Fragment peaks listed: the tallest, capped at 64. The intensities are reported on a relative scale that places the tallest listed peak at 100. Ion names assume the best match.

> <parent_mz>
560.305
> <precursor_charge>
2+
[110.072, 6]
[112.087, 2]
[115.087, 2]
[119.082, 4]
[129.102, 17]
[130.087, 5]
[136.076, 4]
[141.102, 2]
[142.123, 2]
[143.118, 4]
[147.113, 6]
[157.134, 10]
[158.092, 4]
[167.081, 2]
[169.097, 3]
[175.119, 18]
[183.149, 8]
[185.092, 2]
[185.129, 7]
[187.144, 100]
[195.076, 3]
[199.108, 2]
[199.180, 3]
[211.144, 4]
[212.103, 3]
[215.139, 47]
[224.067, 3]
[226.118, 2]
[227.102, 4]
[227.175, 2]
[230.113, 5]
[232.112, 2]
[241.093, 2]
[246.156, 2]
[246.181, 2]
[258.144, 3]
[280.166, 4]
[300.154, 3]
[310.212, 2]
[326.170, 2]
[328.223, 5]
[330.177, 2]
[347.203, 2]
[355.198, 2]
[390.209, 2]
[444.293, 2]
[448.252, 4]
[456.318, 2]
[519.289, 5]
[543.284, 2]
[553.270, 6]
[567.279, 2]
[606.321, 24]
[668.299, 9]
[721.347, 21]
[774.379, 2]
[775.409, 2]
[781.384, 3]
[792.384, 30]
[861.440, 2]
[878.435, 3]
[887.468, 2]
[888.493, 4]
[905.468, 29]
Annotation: imm. R-NH3 at 112.087; int LA-CO at 157.134; y1-NH3 at 158.092; y1 at 175.119; int LA at 185.129; a2 at 187.144; int LL-CO at 199.180; b2 at 215.139; int LL at 227.175; y2 at 246.156; int LAD at 300.154; b3-H2O at 310.212; b3 at 328.223; y3-NH3 at 330.177; y3 at 347.203; y4 at 448.252; y5 at 519.289; y6 at 606.321; y7 at 721.347; y8-H2O at 774.379; y8 at 792.384; y9 at 905.468
Possible peptides: {"TLLADSATTAR": "confident"}
Formula: C46H82N14O18
Calculated monoisotopic mass: 1118.5932 Da
Share of listed intensity explained: 68%
Bond coverage: 9 of 10
Residues whose order the peaks leave open: T1-L2

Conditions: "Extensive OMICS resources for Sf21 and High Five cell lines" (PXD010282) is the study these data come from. The study covers Spodoptera frugiperda and Trichoplusia ni. Sample details: strain: Sf21; material: cells; extract: tryptic peptides, high pH reversed-phase prefractionated; method: MaxQuant Andromeda peak list, HCD FTMS. Enzyme used for proteolysis: trypsin. Multiply charged fragments may be listed at their singly charged m/z, since the data were charge-deconvoluted.